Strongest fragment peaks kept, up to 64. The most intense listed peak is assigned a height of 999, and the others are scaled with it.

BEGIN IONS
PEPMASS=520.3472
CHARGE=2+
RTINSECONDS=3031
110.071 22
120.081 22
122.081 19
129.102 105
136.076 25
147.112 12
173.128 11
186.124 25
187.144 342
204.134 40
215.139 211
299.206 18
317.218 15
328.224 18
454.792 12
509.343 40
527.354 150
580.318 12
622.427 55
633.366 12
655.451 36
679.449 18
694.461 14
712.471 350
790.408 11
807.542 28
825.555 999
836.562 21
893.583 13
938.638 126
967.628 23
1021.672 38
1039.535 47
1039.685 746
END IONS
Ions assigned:
ion	m/z
y8	825.56
parent	1039.69
y7	712.47
a2	187.14
b2	215.14
y5	527.35
y9	938.64
y1-H2O	129.10
y2	204.13
y6	655.45
y2-H2O	186.12
b8	836.56
y3-H2O	299.21
b3	328.22
y3	317.22
b9	893.58
y1	147.11
Ranking: {"TLLGKPLLGK": 0.99}
Modifications: none
Theoretical neutral mass: 1038.6801 Da
Backbone bonds with an ion: 8 of 9
Protein: Large ribosomal subunit protein bL21m (MRPL21, Q7Z2W9)
Position in protein: 142-151

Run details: The sample was prepared from Homo sapiens. Immunopeptidomics of the Jurkat T-cell leukemia line, in which HLA class I peptides were isolated after cell lysis with different detergents at concentrations above or below their critical micelle concentration. The data serve to test a computational pipeline that refines peptide-spectrum assignment using the HLA allele binding specificities of the cell line. No protease was used to prepare these peptides. Tandem mass spectra were obtained on Orbitrap Fusion Lumos.